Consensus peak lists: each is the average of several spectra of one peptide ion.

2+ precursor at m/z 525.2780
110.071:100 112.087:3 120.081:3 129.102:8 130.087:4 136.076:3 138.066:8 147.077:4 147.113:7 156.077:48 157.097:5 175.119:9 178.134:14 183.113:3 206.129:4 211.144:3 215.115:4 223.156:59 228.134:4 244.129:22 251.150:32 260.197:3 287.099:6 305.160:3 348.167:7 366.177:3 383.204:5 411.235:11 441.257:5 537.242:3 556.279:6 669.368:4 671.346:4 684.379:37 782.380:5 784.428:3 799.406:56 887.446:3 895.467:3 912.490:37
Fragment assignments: 147.077 -> y1 +Q, 244.129 -> y2 +P, 684.379 -> y6, 799.406 -> y7 +D, 912.490 -> y8 +L, 251.150 -> b2 +HL, 366.177 -> b3 +D, 537.242 -> b5 +GN, 383.204 -> y3-NH3, 782.380 -> y7-NH3, 895.467 -> y8-NH3, 348.167 -> b3-H2O, 223.156 -> a2, 228.134 -> internal-NI, 287.099 -> internal-DGN, 441.257 -> internal-GNIR, 110.071 -> imm H, 112.087 -> imm R-NH3
Candidate: HLDGNIRPQ (confidence 0.99)
Theoretical neutral mass: 1048.5414 Da | Matched intensity: 71% | Bond coverage: 6 of 8 | Protein's organism: Escherichia coli

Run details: The sample was sourced from Escherichia coli. Fragmentation type: HCD.